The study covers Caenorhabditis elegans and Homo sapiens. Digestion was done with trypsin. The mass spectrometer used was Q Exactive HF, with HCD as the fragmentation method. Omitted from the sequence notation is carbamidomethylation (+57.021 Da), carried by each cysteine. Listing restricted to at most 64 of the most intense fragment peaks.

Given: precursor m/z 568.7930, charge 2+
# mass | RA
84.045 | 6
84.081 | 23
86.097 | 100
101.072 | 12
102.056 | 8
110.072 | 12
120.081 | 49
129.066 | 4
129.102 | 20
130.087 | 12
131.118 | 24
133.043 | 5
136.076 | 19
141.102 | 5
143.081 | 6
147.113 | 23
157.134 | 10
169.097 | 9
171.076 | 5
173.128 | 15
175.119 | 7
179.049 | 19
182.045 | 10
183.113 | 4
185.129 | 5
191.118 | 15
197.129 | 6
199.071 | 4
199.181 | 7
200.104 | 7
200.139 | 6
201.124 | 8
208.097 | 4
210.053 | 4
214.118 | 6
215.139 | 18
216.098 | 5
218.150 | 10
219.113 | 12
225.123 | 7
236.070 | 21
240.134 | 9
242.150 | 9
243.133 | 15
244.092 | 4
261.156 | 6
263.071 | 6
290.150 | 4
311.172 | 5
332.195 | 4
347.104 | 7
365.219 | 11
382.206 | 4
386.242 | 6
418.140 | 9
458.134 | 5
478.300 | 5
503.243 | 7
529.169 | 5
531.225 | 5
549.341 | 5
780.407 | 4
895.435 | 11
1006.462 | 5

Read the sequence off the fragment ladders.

A precursor at m/z 568.7930 with charge 2+ means a neutral mass of 1135.571 Da.

y-ion series, C-terminus onward, starting at 19.018 (water plus a proton):
y1 147.113: +128.095 = K
y2 218.150: +71.037 = A
y3 365.219: +147.069 = F
y4 478.300: +113.081 = L/I
y5 549.341: +71.041 = A
y7 780.407: +231.066 = perhaps A + C(+57.02) (order unknown)
y8 895.435: +115.028 = D
Last y ion to MH+: 241.14 = perhaps L/I + Q (order unknown)

These singly charged ions give only part of the sequence: {241.14}D{231.066}ALFAK. Any L could be I.

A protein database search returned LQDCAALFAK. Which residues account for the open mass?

LQ weighs 241.143, for the gap of 241.14.
C(cam)A weighs 231.068, for the gap of 231.066.
Total: 1135.570 Da calculated, 1135.571 Da from the precursor.

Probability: 0.99
Interpreted peaks:
ion	m/z
y1+	147.113
y2+	218.150
y3+	365.219
y4+	478.300
y5+	549.341
y7+	780.407
y8+	895.435
b2+	242.150
y1-H2O+	129.102
y1-NH3+	130.087
y2-H2O+	200.139
y2-NH3+	201.124
y9-NH3+	1006.462
y9-H2O++	503.243
b2-NH3+	225.123
int ALF	332.195
int DCA	347.104
int DCAA	418.140
immonium Q-NH3	84.045
immonium K-NH3	84.081
immonium L/I	86.097
immonium Q	101.072
immonium F	120.081
immonium C(cam)	133.043